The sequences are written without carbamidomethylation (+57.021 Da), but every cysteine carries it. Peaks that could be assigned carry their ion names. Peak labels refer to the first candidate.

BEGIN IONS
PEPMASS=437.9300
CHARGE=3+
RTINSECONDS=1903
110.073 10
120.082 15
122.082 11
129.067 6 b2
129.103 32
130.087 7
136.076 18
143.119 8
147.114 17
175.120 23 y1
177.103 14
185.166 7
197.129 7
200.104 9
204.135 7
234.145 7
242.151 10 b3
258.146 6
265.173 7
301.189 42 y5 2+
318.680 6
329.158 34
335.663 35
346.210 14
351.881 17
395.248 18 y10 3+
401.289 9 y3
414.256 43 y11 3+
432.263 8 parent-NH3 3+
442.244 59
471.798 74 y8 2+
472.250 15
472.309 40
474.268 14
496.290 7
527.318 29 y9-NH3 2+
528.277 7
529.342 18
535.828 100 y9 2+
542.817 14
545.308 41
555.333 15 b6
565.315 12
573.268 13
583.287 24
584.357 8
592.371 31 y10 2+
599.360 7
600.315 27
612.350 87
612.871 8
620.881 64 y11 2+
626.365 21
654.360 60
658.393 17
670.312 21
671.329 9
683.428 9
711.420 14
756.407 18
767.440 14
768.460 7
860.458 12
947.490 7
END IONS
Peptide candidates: {"AGLQGKRAELLR": "90%"}
Modified residues: none
Formula: C56H102N20O16
Theoretical neutral mass: 1310.7783 Da
Error: -7.7 ppm
Explained intensity: 34%

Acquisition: The sample analysed here came from Homo sapiens. Enzyme: trypsin. Ions fragmented via HCD.